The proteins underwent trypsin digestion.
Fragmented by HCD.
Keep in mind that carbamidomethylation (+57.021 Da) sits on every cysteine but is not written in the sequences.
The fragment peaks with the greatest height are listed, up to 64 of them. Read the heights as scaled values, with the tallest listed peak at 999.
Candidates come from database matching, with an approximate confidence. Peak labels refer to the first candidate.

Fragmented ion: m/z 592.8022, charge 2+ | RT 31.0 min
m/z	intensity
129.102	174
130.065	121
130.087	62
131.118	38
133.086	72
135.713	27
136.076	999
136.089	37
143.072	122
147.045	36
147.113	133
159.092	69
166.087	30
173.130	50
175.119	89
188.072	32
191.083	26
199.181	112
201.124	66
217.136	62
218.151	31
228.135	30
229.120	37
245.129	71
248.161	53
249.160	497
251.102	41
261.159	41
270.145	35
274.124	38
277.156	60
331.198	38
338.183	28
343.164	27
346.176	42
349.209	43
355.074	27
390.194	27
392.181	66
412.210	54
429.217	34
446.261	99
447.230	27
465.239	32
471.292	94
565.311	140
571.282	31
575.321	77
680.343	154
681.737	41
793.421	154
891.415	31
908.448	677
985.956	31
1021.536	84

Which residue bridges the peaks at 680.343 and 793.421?
The difference is 113.078, which corresponds to leucine or isoleucine (L/I), residue mass 113.084.

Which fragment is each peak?
y(1)	175.119
y(2)	338.183
y(4)	565.311
y(5)	680.343
y(6)	793.421
y(7)	908.448
y(8)	1021.536
b(2)	277.156
b(3)	392.181
y(7)-17	891.415
a(2)	249.160
internal ID-28	201.124
internal NL	228.135
internal ID	229.120
internal IDN	343.164
immonium Y	136.076

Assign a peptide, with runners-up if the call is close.
YIDIDNLYR - 0.99

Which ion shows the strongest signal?
For m/z 136.076, the assignment is immonium Y: the immonium ion of tyrosine.

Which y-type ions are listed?
y1, y2, y4, y5, y6, y7 and y8.

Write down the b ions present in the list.
b2 and b3.

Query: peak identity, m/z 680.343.
The ion y(5) gives the peak at m/z 680.343; it corresponds to the last 5 residues (DNLYR), charge 1+.